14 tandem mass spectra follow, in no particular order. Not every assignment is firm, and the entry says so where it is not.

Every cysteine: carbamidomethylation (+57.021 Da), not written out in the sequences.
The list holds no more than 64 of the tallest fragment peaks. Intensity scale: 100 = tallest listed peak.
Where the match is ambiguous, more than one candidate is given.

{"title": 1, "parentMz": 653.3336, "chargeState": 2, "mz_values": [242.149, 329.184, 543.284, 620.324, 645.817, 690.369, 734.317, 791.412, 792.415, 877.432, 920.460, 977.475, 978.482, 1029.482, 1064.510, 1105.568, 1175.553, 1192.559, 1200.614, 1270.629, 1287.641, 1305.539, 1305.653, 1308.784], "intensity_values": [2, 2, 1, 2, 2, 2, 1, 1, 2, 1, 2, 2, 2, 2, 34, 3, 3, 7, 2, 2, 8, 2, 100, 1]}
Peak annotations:
y5 690.37
y6 791.41
y7 920.46
y8 977.48
y9 1064.51
y10 1192.56
b2 242.15
b3 329.18
y10-NH3 1175.55
precursor 1305.65
y8 isotope 978.48
Match: LQSGETAK(+86.04)EEK
Match confidence: 80%
Next best: LQSGETAKEEK(+86.04) [5%]; anything else [15%]
Too few site-determining ions to place the modification firmly.

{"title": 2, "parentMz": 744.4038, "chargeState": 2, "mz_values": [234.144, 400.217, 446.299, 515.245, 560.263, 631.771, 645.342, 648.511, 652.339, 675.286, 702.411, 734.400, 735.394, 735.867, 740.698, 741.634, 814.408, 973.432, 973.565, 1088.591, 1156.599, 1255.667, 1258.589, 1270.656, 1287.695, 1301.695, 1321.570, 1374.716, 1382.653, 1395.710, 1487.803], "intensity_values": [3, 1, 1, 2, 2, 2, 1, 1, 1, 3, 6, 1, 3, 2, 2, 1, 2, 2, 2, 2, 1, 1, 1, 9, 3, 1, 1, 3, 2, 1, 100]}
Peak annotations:
y2 234.14
y4 446.30
y7 702.41
y9 973.57
y10 1088.59
y12 1287.70
y13 1374.72
b4 400.22
b5 515.25
y12-NH3 1270.66
precursor-H2O++ 735.39
precursor 1487.80
Match: ISAQDAK(+72.02)QAGLVSK
Match confidence: 90%
Order not shown by the fragments: A3-Q4, A6-K7, Q8-G10, L11-V12, S13-K14

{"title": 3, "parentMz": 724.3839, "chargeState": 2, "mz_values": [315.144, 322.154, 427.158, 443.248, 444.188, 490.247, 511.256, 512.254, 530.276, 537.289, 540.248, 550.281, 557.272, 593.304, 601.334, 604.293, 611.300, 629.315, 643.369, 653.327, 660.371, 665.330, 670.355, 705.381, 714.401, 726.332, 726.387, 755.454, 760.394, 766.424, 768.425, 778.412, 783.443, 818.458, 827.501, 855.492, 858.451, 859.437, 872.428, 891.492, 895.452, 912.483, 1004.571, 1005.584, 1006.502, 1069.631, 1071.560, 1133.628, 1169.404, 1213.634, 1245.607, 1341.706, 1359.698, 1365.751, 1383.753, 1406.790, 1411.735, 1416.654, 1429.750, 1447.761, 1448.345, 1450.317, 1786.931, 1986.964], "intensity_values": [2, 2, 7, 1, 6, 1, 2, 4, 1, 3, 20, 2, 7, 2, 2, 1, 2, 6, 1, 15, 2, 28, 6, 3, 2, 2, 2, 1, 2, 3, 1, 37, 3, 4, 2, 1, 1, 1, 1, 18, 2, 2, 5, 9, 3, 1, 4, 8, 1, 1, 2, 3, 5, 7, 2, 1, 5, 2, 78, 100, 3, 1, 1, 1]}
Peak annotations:
y2 322.15
y4 665.33
y5 778.41
y6 891.49
y7 1004.57
y8 1133.63
b2 315.14
b3 444.19
b4 557.27
b5 670.36
b6 783.44
b7 912.48
y4-CH4SO 601.33
y5-H2O 760.39
y6-CH4SO 827.50
y8-CH4SO 1069.63
b3-NH3 427.16
b4-NH3 540.25
b5-NH3 653.33
b7-NH3 895.45
precursor 1447.76
Match: QWELLLEK(+86.04)M(+15.99)R
Match confidence: 90%
Order not shown by the fragments: Q1-W2, M9-R10

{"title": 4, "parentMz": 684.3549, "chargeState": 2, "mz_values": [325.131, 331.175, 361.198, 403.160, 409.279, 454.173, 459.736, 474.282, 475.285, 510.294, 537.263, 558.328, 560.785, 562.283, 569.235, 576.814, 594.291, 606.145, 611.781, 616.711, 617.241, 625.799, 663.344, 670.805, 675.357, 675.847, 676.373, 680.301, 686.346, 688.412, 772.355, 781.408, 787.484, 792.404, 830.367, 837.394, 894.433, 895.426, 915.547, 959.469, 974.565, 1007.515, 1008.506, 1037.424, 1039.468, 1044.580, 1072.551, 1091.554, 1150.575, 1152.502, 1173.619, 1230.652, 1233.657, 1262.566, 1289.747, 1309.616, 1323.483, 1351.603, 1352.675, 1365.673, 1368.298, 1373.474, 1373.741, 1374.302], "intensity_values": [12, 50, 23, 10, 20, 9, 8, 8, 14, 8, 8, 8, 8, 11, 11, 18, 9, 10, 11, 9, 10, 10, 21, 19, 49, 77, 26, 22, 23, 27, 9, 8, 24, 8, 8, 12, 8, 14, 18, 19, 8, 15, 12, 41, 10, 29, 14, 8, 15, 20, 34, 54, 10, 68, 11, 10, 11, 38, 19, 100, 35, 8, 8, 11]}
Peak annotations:
y2 361.20
y3 474.28
y4 688.41
y5 787.48
y6 915.55
y7 1044.58
y8 1173.62
y9 1230.65
b6 680.30
b7 894.43
b8 1007.52
precursor-H2O++ 675.36
precursor-NH3++ 675.85
Match: HGEEQVK(+86.04)IWR
Match confidence: 90%
Order not shown by the fragments: W9-R10

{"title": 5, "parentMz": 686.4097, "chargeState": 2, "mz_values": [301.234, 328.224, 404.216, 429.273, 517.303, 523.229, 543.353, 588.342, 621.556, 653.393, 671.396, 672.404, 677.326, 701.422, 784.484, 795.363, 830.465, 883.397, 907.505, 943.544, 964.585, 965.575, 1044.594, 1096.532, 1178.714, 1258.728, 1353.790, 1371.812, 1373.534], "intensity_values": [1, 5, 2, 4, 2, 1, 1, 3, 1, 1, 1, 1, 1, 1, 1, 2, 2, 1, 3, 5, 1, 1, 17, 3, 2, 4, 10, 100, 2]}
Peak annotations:
y3 404.22
y4 517.30
y5 588.34
y6 701.42
y7 830.47
y8 943.54
y9 1044.59
y10 1258.73
b2 328.22
b3 429.27
b5 671.40
b6 784.48
b5-H2O 653.39
precursor 1371.81
Match: LK(+86.04)TLEIALEQK
Match confidence: 90%
Order not shown by the fragments: E9-K11

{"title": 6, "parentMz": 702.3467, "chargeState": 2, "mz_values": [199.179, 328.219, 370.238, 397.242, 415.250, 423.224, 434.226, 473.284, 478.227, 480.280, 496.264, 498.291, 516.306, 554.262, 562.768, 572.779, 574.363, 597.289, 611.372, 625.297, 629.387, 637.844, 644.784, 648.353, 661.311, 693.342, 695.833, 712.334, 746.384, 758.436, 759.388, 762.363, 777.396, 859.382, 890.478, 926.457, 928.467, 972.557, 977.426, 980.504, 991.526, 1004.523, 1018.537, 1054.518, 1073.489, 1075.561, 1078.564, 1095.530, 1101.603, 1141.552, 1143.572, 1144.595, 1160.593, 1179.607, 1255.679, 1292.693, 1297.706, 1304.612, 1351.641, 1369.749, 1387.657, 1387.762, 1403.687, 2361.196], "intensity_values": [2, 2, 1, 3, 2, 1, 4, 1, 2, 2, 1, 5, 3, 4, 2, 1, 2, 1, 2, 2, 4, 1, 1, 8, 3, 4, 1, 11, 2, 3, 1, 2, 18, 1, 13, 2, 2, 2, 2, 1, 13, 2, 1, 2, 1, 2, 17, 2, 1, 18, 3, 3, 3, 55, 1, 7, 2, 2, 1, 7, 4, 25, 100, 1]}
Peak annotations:
y3 423.22
y4 554.26
y5 625.30
y6 712.33
y7 926.46
y8 1054.52
y9 1141.55
y10 1304.61
b4 478.23
y9-NH3++ 562.77
b6-NH3 762.36
precursor-H2O++ 693.34
precursor 1403.69
Match: VYSQK(+86.04)SAMFEK
Match confidence: 40%
Next best: anything else [60%]

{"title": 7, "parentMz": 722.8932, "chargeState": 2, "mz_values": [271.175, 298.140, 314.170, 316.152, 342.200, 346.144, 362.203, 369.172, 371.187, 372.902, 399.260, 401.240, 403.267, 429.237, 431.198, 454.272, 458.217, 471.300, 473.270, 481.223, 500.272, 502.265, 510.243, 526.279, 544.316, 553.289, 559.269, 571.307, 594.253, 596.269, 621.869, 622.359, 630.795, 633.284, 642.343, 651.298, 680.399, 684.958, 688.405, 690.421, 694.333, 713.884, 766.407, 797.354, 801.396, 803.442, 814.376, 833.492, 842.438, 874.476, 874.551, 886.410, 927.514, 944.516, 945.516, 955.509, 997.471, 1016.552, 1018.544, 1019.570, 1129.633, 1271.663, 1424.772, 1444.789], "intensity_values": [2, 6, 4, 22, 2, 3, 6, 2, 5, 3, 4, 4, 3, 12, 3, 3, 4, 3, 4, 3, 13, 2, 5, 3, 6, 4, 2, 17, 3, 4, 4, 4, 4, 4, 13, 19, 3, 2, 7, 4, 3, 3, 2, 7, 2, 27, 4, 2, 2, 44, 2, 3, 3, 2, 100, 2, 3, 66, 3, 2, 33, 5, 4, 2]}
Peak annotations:
y4 688.41
y5 803.44
y6 874.48
y7 945.52
y7++ 473.27
y8 1016.55
y9 1129.63
y10++ 621.87
b3 316.15
b4 429.24
b5 500.27
b6 571.31
b7 642.34
y2-NH3 271.18
y7-H2O 927.51
b3-H2O 298.14
b6-H2O 553.29
a4 401.24
precursor-H2O++ 713.88
precursor 1444.79
Match: DSILAAADK(+86.04)WLR
Match confidence: 90%
Order not shown by the fragments: D1-S2, K9-R12

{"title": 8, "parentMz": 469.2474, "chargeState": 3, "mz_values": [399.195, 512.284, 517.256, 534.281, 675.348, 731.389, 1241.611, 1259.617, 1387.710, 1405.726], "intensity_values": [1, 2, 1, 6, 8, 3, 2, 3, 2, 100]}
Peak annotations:
y3 399.20
y4 512.28
y5 675.35
b4 517.26
b5 731.39
b9 1259.62
b9-H2O 1241.61
precursor 1405.73
Match: RVCTK(+86.04)YIHDK
Match confidence: 90%
Order not shown by the fragments: R1-T4, H8-D9

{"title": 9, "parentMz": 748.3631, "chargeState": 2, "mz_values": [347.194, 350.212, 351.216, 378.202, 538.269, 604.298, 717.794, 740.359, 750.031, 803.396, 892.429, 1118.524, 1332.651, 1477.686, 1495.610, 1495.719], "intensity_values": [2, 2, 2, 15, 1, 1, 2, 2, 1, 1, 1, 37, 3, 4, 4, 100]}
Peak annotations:
y3 347.19
y8 892.43
y10 1118.52
y11 1332.65
b2 378.20
b4 604.30
a2 350.21
precursor 1495.72
Match: YK(+86.04)PESDELTAEK
Match confidence: 40%
Next best: anything else [60%]

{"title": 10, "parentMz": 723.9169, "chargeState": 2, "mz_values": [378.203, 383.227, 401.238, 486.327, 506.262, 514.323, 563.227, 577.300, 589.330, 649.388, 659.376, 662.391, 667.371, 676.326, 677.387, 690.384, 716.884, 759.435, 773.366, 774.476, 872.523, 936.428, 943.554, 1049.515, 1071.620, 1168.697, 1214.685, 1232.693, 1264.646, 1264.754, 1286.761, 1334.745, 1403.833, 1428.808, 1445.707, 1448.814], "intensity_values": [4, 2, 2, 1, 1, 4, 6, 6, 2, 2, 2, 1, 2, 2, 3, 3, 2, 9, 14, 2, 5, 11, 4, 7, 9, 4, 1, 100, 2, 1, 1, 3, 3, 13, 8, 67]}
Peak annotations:
y7 774.48
y10 1232.69
y11++ 667.37
y10-CH4SO 1168.70
y10-H2O 1214.69
Match: ITPM(+15.99)K(+86.04)SLNLSLK
Match confidence: 25%
Next best: ITPM(+15.99)KSLNLSLK(+86.04) [10%]; anything else [65%]
Too few site-determining ions to place the modification firmly.

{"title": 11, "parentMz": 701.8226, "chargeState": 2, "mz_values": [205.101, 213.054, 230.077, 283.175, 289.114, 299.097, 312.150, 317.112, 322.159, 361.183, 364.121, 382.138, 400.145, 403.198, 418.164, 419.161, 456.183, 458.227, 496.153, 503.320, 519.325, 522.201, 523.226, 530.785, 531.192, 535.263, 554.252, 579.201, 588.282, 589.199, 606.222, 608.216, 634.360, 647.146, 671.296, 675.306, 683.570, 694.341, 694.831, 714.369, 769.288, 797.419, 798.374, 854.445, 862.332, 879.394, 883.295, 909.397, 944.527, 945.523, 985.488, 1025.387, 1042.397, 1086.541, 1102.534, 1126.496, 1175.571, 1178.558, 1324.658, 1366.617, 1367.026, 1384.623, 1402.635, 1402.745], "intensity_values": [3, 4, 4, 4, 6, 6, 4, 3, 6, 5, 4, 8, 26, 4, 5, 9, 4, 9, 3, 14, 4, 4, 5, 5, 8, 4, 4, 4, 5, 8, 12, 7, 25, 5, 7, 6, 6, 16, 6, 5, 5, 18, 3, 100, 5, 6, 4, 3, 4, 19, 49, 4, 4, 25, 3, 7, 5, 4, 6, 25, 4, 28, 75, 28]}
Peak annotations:
y4 503.32
y5 634.36
y6 797.42
y7 854.45
y8 985.49
y9 1086.54
b2 230.08
b3 317.11
b4 418.16
b6 606.22
b7 769.29
b10 1042.40
y9-NH3++ 535.26
b2-NH3 213.05
b3-H2O 299.10
b4-H2O 400.15
b5-H2O 531.19
b6-NH3 589.20
b8-NH3 883.30
b10-NH3 1025.39
a3 289.11
precursor 1402.64
Match: DNSTMGYMAAK(+86.04)K
Match confidence: 85%
Next best: DNSTMGYMAAKK(+86.04) [5%]
Too few site-determining ions to place the modification firmly.
Order not shown by the fragments: D1-N2, K11-K12

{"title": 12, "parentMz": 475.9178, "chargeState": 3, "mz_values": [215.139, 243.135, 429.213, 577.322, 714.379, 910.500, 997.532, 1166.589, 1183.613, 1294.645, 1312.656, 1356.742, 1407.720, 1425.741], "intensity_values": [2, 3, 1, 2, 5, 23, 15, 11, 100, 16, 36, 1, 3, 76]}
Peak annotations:
y4 577.32
y5 714.38
y7 910.50
y8 997.53
y9 1183.61
y10 1312.66
b2 243.14
b3 429.21
y9-NH3 1166.59
y10-H2O 1294.65
a2 215.14
precursor 1425.74
Match: LEWSPVHK(+86.04)SEK
Match confidence: 90%
Order not shown by the fragments: P5-V6, K8-K11

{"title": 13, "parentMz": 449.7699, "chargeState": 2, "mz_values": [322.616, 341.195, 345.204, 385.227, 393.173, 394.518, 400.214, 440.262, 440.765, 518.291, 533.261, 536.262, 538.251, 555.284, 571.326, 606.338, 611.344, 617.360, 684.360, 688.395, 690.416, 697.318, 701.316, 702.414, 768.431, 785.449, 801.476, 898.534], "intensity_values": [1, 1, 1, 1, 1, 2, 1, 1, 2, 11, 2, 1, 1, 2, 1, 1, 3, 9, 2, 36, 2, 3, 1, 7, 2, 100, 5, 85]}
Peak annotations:
y3 518.29
y4 617.36
y5 688.40
y6 785.45
y6-NH3 768.43
precursor-H2O++ 440.77
precursor 898.53
int. PAVK(+86.04)E 611.34
Match: IPAVK(+86.04)ER
Match confidence: 90%
Order not shown by the fragments: K5-R7

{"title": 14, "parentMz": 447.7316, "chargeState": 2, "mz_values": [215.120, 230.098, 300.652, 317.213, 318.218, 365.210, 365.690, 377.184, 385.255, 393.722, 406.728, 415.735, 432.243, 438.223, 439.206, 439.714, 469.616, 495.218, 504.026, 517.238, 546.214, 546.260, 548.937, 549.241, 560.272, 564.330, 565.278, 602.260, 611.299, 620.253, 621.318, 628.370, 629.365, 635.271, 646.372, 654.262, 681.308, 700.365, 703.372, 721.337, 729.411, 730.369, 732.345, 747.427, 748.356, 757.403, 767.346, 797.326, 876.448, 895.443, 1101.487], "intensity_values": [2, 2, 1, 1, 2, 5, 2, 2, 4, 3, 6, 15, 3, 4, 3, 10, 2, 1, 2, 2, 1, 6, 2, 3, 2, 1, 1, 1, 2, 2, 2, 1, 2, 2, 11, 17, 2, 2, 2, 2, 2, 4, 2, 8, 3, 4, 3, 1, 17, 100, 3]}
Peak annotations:
y3 317.21
y4 432.24
y5 646.37
y6 747.43
b5 635.27
b6 748.36
y5-H2O 628.37
y6-H2O 729.41
y6-H2O++ 365.21
precursor-CH4SO++ 415.74
Match: M(+15.99)TK(+86.04)DGLK
Match confidence: 40%
Next best: anything else [60%]

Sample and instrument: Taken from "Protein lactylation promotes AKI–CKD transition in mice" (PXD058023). Source organism: Mus musculus. The study asks whether protein lactylation drives the transition from acute kidney injury to chronic kidney disease in mice. Severe and moderate ischemic AKI models (35 or 25 min bilateral renal ischemia) were compared, and the lactylome of kidney tissue was profiled over time after injury. The protein sample was treated with trypsin for digestion. Run on timsTOF Pro. Fragments with a clear isotope pattern were recalculated as singly charged ions.